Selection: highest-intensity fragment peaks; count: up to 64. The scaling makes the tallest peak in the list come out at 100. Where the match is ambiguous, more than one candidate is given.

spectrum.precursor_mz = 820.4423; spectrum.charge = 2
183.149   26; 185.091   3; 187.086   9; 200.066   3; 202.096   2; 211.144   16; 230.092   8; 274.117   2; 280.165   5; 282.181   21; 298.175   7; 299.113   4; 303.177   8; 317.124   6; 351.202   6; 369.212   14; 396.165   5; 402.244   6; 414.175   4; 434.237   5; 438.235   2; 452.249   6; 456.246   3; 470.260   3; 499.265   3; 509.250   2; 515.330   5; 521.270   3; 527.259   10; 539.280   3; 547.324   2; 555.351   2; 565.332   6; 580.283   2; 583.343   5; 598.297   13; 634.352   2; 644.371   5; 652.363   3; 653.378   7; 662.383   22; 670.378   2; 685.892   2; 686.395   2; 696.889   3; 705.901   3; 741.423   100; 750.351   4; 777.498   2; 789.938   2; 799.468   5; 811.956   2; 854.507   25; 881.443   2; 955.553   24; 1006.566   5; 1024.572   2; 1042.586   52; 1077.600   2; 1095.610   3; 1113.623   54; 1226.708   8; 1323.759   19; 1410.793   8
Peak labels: y2 = 303.177, y3 = 402.244, y4 = 515.330, y5 = 644.371, y6 = 741.423, y7 = 854.507, y8 = 955.553, y9 = 1042.586, y10 = 1113.623, y11 = 1226.708, y12 = 1323.759, y12²⁺ = 662.383, y13 = 1410.793, y13²⁺ = 705.901, b1 = 230.092, b2 = 317.124, b3 = 414.175, b4 = 527.259, b5 = 598.297, y9-H2O = 1024.572, y10-H2O = 1095.610, y12-H2O²⁺ = 653.378, y13-H2O²⁺ = 696.889, b2-H2O = 299.113, b3-H2O = 396.165, b4-H2O = 509.250, b5-H2O = 580.283, b8-H2O = 881.443, a1 = 202.096, a4 = 499.265, internal PI-CO = 183.149, internal SP = 185.091, internal PI = 211.144, internal SPI-H2O = 280.165, internal PIA = 282.181, internal SPI = 298.175, internal SPIA = 369.212, internal ELVQ = 470.260, internal PIASTL = 583.343
Sequence: [Carbamyl]-WSPIASTLPELVQR - 0.99
Modified residues: carbamylation on the N-terminus
Formula: C74H118N20O22
Calculated mass: 1638.8730 Da
Cleavages seen: 12 of 13
Protein: Dynactin subunit 2 (DCTN2, Q13561)
Taxon: Homo sapiens
Stretches of unproven order: Q13-R14

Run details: organism=Homo sapiens. Proteins were subjected to digestion with trypsin. Fragmented using HCD.